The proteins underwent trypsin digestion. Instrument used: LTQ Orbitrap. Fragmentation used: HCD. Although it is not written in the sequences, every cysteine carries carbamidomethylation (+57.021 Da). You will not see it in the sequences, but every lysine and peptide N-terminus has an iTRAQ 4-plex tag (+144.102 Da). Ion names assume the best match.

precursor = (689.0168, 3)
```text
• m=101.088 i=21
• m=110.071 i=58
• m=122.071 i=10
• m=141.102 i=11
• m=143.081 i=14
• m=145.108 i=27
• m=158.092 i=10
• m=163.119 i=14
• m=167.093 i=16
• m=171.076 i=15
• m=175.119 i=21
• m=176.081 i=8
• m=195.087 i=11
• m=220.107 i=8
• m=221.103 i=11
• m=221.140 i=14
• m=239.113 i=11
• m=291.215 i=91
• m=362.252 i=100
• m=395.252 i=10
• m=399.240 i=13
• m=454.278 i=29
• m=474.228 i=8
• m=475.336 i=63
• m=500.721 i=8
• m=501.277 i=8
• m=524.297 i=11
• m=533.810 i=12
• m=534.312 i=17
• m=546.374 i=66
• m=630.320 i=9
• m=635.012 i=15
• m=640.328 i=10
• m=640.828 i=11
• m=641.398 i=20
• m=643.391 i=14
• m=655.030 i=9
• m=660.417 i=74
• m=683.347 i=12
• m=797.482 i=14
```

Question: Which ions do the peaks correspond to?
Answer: 362.25 -> y2, 291.22 -> y1, 660.42 -> y5, 546.37 -> y4, 475.34 -> y3, 110.07 -> imm H, 145.11 -> intact tag, 643.39 -> y5-NH3, 797.48 -> y6, 399.24 -> y6++, 683.35 -> prec-NH3+++, 533.81 -> y9++, 239.11 -> int TH, 524.30 -> b3, 221.10 -> int TH-H2O, 395.25 -> b2

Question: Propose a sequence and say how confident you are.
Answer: IHEGCEEPATHNALAK
How sure: 0.99